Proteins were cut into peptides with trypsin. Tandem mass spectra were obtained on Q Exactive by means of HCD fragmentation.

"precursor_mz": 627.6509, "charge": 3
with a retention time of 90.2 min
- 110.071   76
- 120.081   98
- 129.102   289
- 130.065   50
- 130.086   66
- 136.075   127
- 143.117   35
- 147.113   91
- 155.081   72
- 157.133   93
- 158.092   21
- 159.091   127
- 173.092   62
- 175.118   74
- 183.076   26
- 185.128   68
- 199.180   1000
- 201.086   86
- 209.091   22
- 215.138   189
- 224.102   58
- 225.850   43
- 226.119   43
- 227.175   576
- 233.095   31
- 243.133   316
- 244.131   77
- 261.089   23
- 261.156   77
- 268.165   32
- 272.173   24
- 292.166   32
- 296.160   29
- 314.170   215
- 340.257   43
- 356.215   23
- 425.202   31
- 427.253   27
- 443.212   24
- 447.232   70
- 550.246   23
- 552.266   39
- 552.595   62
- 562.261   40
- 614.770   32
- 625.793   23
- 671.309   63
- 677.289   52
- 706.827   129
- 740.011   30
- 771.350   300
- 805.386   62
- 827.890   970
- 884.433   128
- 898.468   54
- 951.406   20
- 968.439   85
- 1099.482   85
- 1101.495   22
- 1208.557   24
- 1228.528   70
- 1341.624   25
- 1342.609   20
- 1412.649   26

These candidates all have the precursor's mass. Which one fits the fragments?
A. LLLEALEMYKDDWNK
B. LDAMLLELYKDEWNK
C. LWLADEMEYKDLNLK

A, sequence LLLEALEMYKDDWNK. Matched b and y fragment ions: 20 for A, 4 for B and 2 for C.

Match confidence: 99%
What each peak is:
129.10 → y1-H2O+
130.09 → y1-NH3+
136.08 → Y immonium
147.11 → y1+
157.13 → internal AL-CO
159.09 → W immonium
173.09 → internal EA-CO
183.08 → internal EA-H2O
185.13 → internal AL
199.18 → a2+
201.09 → internal EA
215.14 → internal LE-CO
227.18 → b2+
233.10 → internal EM-CO
243.13 → internal LE
244.13 → y2-NH3+
261.09 → internal EM
261.16 → y2+
292.17 → internal YK
296.16 → internal LEA-H2O
314.17 → internal LEA
340.26 → b3+
356.22 → internal LLE
427.25 → internal LLEA
443.21 → internal EALE
447.23 → y3+
550.25 → y8++
552.27 → y13+++
552.60 → y13+++ M+1
562.26 → y4+
614.77 → y9++
671.31 → y10++
677.29 → y5+
706.83 → y11++
771.35 → y12++
805.39 → y6+
827.89 → y13++
884.43 → y14++
968.44 → y7+
1099.48 → y8+
1228.53 → y9+
1341.62 → y10+
1412.65 → y11+